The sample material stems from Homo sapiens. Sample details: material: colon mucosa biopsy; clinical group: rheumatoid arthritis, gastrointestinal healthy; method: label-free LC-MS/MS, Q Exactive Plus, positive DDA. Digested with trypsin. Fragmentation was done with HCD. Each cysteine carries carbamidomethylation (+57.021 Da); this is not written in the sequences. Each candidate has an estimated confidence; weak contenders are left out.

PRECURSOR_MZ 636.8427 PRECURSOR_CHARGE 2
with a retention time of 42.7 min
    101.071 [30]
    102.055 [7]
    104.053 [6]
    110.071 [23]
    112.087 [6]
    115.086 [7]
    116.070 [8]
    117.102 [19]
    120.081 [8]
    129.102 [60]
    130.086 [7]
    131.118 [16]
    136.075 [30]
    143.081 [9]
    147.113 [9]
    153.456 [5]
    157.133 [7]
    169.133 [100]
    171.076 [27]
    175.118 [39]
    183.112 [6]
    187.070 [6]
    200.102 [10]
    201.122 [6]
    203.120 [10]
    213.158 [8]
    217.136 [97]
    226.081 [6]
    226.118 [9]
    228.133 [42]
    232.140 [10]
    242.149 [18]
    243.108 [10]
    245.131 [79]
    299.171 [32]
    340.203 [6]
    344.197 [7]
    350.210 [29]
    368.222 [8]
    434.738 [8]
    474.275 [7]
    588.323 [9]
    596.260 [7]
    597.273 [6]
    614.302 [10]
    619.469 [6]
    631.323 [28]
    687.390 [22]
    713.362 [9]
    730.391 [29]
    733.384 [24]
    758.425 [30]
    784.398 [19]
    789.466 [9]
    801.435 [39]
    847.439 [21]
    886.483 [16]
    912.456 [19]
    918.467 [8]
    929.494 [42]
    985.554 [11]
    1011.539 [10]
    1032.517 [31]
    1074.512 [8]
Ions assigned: 175.118 = y1 +R, 232.140 = y2 +G, 631.323 = y5 +NQ(deam)R, 730.391 = y6 +V, 801.435 = y7 +A, 929.494 = y8 +Q, 245.131 = b2 +LM, 344.197 = b3 +V, 614.302 = y5-17, 713.362 = y6-17, 784.398 = y7-17, 912.456 = y8-17, 1011.539 = y9-17, 217.136 = a2, 299.171 = internal-VQA, 101.071 = immonium Q, 104.053 = immonium M, 112.087 = immonium R-17
Leading candidate: LMVQAVNQ(deam)RGR (prob. 98%)
Elemental formula: C52H93N19O16S; Theoretical neutral mass: 1271.6768 Da; Precursor mass error: -4.7 ppm; Intensity explained: 41%; Bond coverage: 7 of 10; Taxon: Homo sapiens; Precursor neutral mass: 1271.671 Da; Order not shown by the fragments: L1-M2, N7-R9